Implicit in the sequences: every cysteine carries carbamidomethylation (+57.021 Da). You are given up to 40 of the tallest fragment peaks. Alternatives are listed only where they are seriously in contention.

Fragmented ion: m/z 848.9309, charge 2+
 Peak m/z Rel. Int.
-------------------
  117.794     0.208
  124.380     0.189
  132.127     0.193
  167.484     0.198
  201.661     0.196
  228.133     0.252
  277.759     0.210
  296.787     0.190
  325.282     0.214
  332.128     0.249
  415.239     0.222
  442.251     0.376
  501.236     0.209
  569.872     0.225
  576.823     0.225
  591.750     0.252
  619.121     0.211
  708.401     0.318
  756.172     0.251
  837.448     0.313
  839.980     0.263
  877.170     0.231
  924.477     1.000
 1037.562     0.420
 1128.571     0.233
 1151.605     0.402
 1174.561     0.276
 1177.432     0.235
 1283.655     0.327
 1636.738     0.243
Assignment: IATEMNLSETAFITR (confidence 90%)
Chemical formula: C73H121N19O25S | Theoretical neutral mass: 1695.8502 Da | Precursor mass error: -1.7 ppm | Intensity explained: 29%
Annotated peaks:
y6	708.401
y7	837.448
y8	924.477
y9	1037.562
y10	1151.605

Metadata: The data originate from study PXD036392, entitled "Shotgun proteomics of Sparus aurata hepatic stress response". Material from Sparus aurata was analysed. Protease for the digest: trypsin. The experiment used Q Exactive as its mass spectrometer.